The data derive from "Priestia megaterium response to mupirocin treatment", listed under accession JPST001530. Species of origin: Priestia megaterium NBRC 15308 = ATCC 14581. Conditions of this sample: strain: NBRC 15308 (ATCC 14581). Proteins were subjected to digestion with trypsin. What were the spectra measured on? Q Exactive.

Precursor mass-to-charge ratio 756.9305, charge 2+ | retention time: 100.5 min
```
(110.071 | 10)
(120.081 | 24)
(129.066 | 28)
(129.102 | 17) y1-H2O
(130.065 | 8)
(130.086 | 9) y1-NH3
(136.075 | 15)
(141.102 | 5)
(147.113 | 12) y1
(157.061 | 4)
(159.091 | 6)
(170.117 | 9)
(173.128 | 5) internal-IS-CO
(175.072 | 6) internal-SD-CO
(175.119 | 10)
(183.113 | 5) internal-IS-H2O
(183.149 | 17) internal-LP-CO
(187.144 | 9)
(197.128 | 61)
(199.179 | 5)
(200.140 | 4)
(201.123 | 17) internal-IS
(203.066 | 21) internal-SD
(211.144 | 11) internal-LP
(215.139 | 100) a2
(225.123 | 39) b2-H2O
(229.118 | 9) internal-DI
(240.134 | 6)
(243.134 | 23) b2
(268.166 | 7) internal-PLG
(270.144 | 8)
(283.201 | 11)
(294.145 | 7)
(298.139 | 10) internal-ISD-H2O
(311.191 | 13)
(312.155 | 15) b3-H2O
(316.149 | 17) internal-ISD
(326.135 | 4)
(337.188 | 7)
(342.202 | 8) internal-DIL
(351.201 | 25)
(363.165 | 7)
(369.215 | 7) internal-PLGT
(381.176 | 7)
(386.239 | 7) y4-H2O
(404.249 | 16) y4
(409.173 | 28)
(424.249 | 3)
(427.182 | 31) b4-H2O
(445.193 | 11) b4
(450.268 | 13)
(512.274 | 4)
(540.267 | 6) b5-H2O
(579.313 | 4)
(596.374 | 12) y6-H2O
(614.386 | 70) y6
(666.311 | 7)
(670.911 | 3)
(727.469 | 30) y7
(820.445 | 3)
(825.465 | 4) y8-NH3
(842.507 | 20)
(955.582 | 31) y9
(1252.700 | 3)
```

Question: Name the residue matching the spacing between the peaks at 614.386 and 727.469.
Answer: The observed gap, 113.083, agrees with the residue mass of leucine or isoleucine (L/I), 113.084.

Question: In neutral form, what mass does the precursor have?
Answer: 1511.846 Da = 2 × (m/z − 1.00728).

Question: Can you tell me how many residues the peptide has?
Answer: It has 14 residues.

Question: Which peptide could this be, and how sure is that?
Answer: EISDILDLPLGTVK
Match confidence: near certain
Could also be: none found

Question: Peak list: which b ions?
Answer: b2 and b4.

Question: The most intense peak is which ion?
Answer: The ion at m/z 215.139 is a2, corresponding to the first 2 residues (EI), charge 1+, minus CO.

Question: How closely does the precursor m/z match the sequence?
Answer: Theoretical m/z = 756.9296, thus error = +1.2 ppm.

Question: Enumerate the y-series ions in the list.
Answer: y1, y4, y6, y7 and y9.